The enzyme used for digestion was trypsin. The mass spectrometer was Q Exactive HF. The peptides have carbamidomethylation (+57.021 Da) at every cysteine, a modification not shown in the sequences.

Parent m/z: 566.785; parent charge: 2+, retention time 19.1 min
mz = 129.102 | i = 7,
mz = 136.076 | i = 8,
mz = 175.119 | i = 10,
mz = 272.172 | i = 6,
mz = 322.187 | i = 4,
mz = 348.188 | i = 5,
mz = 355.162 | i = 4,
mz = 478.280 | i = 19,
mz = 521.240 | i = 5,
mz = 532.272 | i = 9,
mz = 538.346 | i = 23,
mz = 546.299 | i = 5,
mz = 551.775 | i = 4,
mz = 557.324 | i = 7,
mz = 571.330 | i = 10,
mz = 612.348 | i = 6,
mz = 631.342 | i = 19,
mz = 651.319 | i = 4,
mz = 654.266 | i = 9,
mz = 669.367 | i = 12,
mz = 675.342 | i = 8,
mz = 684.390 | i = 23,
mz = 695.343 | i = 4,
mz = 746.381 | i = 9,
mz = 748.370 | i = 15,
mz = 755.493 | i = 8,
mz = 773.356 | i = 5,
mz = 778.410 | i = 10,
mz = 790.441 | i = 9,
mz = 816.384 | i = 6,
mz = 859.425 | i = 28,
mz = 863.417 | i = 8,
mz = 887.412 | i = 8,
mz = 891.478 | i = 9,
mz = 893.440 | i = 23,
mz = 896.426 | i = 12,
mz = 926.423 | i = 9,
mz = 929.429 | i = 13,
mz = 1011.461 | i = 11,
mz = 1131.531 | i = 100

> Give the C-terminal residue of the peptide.
Arginine, R.

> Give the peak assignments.
y1+ 175.12
b3+ 355.16
y4+ 532.27
y5+ 631.34
y6+ 778.41
y7+ 893.44

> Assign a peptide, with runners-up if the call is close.
[Gln->pyro-Glu]-QKDFVEVER [firm, 99%]

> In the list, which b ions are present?
b3.